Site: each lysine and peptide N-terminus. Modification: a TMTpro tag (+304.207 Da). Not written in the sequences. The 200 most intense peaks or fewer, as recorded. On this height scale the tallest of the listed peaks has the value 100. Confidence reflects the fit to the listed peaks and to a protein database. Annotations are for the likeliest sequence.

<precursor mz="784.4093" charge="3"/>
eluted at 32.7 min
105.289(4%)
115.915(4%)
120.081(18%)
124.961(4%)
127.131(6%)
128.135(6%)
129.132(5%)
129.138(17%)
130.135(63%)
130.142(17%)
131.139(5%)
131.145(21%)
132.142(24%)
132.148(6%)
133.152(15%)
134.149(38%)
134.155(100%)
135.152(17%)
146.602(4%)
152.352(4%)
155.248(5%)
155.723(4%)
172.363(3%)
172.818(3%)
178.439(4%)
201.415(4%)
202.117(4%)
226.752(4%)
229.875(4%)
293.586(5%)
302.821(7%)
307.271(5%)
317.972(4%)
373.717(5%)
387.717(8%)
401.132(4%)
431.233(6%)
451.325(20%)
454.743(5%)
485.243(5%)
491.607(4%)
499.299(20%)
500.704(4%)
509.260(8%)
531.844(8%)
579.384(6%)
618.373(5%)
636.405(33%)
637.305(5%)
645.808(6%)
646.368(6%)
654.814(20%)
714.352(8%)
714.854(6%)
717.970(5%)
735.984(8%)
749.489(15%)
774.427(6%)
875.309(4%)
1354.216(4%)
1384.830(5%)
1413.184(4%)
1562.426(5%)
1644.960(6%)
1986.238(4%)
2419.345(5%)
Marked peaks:
451.325  y(1) +K
579.384  y(2) +Q
636.405  y(3) +G
749.489  y(4) +L
499.299  b(2) +GH
646.368  b(3) +F
774.427  b(4) +Q
387.717  b(4)++
431.233  b(5)++ +S
654.814  b(10)++
509.260  b(7)-H2O++
645.808  b(10)-H2O++
618.373  a(3)
120.081  imm. F
127.131  tag reporter
128.135  tag reporter
129.132  tag reporter
129.138  tag reporter
130.135  tag reporter
130.142  tag reporter
131.139  tag reporter
131.145  tag reporter
132.142  tag reporter
132.148  tag reporter
133.152  tag reporter
134.149  tag reporter
134.155  tag reporter
135.152  tag reporter
Best candidate: GHFQSSSSEGFM[Oxidation]LGQK
Certainty: 0.99
Modified residues: oxidation on M12
Molecular formula: C90[13C]14H161N23[15N]4O32S
Calculated mass: 2350.1873 Da
Explained intensity: 74%
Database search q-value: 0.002
Precursor neutral mass: 2350.206 Da
Stretches of unproven order: G1-H2, S6-G10, F11-M12

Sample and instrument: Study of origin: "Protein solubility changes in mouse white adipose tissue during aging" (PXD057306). Taxonomy: Mus musculus. The study examines how protein solubility (the insoluble proteome) changes in mouse white adipose tissue with aging. Soluble and insoluble tissue fractions were labeled with 18-plex TMT, pooled into one mix, and analyzed as a series of basic pH reverse phase fractions. Sample conditions: run type: fraction series; material: white adipose tissue; fraction: basic pH reverse phase fraction 40. Enzyme used for proteolysis: trypsin. The mass spectrometer used was Q Exactive HF, with HCD as the fragmentation method.